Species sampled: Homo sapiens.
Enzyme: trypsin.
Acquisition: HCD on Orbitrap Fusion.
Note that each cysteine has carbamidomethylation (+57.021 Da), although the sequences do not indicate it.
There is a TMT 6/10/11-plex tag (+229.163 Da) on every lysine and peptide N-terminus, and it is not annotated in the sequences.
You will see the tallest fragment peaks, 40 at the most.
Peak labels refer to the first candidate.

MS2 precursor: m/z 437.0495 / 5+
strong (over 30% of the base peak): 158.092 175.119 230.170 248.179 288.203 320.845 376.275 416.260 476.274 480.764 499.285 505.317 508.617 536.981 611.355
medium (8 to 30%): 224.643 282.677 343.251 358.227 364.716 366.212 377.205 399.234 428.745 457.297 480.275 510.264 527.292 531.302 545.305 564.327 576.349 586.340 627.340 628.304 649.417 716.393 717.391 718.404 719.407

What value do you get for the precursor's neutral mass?
It comes to 2180.211 Da, via (m/z − 1.00728) × 5.

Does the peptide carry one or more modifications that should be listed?
No.

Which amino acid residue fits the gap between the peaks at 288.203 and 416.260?
The match is glutamine (Q): gap 128.057, residue mass 128.059.

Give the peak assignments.
y1 +R (175.12) | y2 +L (288.20) | y3 +Q (416.26) | y4 +E (545.31) | y11^2+ (611.36) | y13^2+ +PD (717.39) | b1 +Q (358.23) | b6^2+ (480.76) | b6^3+ (320.85) | b12^3+ (508.62) | y1-17 (158.09) | y3-17 (399.23) | y4-18 (527.29) | b4-17^2+ (366.21) | b9-17^2+ (627.34) | internal PGRPVG (564.33) | cleaved tag (230.17)

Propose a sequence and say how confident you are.
  QPHRPDPGRPVGLEQLR [99%]